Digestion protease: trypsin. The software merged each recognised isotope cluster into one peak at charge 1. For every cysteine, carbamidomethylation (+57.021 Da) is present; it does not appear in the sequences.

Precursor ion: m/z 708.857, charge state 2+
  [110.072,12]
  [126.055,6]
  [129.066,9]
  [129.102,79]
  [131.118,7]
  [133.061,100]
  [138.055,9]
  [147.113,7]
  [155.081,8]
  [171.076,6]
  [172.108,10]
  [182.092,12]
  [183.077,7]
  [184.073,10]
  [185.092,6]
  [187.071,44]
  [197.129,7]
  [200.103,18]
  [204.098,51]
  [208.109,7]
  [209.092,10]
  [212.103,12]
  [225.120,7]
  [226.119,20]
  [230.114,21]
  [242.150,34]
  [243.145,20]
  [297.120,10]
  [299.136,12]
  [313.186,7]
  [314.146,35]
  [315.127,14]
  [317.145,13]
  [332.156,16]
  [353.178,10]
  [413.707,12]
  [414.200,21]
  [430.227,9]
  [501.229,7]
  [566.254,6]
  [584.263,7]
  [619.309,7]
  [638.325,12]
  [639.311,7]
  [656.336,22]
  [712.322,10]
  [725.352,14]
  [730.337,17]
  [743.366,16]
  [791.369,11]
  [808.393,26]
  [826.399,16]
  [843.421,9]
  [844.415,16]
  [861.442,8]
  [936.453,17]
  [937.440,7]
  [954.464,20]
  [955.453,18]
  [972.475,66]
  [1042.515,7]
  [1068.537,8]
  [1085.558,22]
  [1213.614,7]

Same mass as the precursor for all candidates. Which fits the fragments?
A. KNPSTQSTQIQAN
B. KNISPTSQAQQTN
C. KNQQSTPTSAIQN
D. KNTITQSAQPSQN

Option A. Tally of matched b and y ions: 10 for A, 2 for B, 3 for C and 2 for D.

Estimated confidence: 99%
Annotated peaks: 133.061 -> y1; 172.108 -> internal QA-CO; 185.092 -> internal PS; 187.071 -> y2-NH3; 200.103 -> internal QA; 204.098 -> y2; 212.103 -> internal NP; 226.119 -> b2-NH3; 230.114 -> internal TQ; 242.150 -> internal QI; 243.145 -> b2; 299.136 -> internal NPS; 313.186 -> internal IQA; 314.146 -> y3-H2O; 315.127 -> y3-NH3; 317.145 -> internal STQ; 332.156 -> y3; 413.707 -> b8-H2O++; 414.200 -> b8-NH3++; 430.227 -> internal STQI; 501.229 -> internal PSTQS; 638.325 -> b6-H2O; 639.311 -> b6-NH3; 656.336 -> b6; 725.352 -> b7-H2O; 743.366 -> b7; 826.399 -> b8-H2O; 844.415 -> b8; 954.464 -> b9-H2O; 955.453 -> b9-NH3; 972.475 -> b9; 1068.537 -> b10-NH3; 1085.558 -> b10; 1213.614 -> b11